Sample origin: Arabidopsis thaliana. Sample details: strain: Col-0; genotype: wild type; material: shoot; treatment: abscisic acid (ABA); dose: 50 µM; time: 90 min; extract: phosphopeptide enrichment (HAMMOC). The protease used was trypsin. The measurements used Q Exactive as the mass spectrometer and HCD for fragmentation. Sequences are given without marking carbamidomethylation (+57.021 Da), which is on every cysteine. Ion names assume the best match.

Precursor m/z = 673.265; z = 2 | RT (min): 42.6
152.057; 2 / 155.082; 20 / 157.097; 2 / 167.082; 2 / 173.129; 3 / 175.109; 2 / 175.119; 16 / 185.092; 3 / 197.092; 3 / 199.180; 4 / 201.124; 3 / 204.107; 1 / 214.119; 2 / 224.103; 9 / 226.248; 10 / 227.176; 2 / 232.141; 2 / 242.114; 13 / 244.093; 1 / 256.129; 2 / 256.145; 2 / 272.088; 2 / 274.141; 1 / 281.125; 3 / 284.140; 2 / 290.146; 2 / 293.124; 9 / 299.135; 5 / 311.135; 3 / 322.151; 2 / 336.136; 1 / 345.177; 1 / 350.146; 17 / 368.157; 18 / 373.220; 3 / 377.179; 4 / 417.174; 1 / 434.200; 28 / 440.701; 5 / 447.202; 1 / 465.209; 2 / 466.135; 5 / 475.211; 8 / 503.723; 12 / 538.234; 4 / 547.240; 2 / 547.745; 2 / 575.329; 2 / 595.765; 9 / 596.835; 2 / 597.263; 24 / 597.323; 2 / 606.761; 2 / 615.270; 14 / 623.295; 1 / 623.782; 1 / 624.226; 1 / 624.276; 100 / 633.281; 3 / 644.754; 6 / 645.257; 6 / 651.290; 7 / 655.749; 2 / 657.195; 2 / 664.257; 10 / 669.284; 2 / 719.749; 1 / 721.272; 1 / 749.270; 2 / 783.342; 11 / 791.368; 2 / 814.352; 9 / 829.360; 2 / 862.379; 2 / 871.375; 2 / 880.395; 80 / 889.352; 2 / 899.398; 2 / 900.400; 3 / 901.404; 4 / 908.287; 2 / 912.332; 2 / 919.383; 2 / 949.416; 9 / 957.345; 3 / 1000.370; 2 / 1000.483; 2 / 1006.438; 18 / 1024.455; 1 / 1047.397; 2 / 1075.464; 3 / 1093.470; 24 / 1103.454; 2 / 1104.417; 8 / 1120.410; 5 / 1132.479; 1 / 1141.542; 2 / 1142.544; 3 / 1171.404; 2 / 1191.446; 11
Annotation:
175.119: y1 +R
290.146: y2 +D
377.179: y3 +S
434.200: y4 +G
597.263: y5 +Y
783.342: y6 +W
880.395: y7 +P
440.701: y7(2+)
1047.397: y8 +S(+79.97)
1104.417: y9 +G
1191.446: y10 +S
644.754: y11(2+) +P
155.082: b2 +GP
242.114: b3 +S
299.135: b4 +G
466.135: b5 +S(+79.97)
749.270: b7 +PW
912.332: b8 +Y
1171.404: b11 +GSD
417.174: y4-NH3
862.379: y7-H2O
949.416: y8-H3PO4
475.211: y8-H3PO4(2+)
1006.438: y9-H3PO4
503.723: y9-H3PO4(2+)
1093.470: y10-H3PO4
547.240: y10-H3PO4(2+)
595.765: y11-H3PO4(2+)
224.103: b3-H2O
281.125: b4-H2O
368.157: b5-H3PO4
465.209: b6-H3PO4
651.290: b7-H3PO4
814.352: b8-H3PO4
871.375: b9-H3PO4
214.119: a3
721.272: a7
624.276: p-H3PO4(2+)
664.257: p-H2O(2+)
157.097: internal-PS-CO
167.082: internal-PS-H2O
185.092: internal-PS
256.145: internal-PW-CO
284.140: internal-PW
447.202: internal-PWY
547.745: y10-H3PO4(2+) M+1
645.257: y11(2+) M+1
Candidates, best first:
#1 GPSGS(+79.97)PWYGSDR	firm
Formula: C55H77N16O22P
Calculated mass: 1344.5136 Da
Explained intensity: 76%
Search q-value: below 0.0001